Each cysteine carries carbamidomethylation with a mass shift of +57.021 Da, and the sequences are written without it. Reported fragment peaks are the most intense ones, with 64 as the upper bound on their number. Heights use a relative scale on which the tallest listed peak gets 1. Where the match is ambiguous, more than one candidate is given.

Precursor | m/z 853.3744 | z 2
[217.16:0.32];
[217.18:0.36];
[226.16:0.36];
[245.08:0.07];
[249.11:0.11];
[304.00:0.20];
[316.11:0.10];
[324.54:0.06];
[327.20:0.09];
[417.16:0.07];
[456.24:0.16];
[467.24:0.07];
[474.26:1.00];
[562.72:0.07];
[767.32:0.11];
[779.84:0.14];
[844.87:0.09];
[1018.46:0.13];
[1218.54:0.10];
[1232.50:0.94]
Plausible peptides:
* TADEAAEGEKDDPKTE [strong]
Mods: none | Formula: C68H108N18O33 | Theoretical neutral mass: 1704.7326 Da | Mass error: +1.0 ppm | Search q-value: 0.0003 | Protein: High mobility group nucleosomal binding domain 7 isoform X1 (hmgn7, E9QI01) | Precursor neutral mass: 1704.734 Da | Order taken from the database: T1-A2, D3-E4, A6-E7, G8-D12, P13-K14
Matched peaks:
[217.16:0.32] [unassigned];
[217.18:0.36] [unassigned];
[226.16:0.36] [PK internal];
[245.08:0.07] [DE internal];
[249.11:0.11] [y_2];
[304.00:0.20] [unassigned];
[316.11:0.10] [ADE internal];
[324.54:0.06] [unassigned];
[327.20:0.09] [PKT internal];
[417.16:0.07] [b_4];
[456.24:0.16] [y_4-H2O];
[467.24:0.07] [unassigned];
[474.26:1.00] [y_4];
[562.72:0.07] [unassigned];
[767.32:0.11] [y_14^2];
[779.84:0.14] [b_15^2];
[844.87:0.09] [precursor-NH3^2];
[1018.46:0.13] [y_9];
[1218.54:0.10] [y_11];
[1232.50:0.94] [b_12]

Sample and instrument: The sample was obtained from Danio rerio. Recorded for this sample: material: photoreceptor outer segments (retina); genotype: bbs1 knockout; time: adult, 5 months; extract: sucrose gradient enriched outer segments. Digestion protease: trypsin. Recorded with HCD fragmentation (instrument: Q Exactive HF).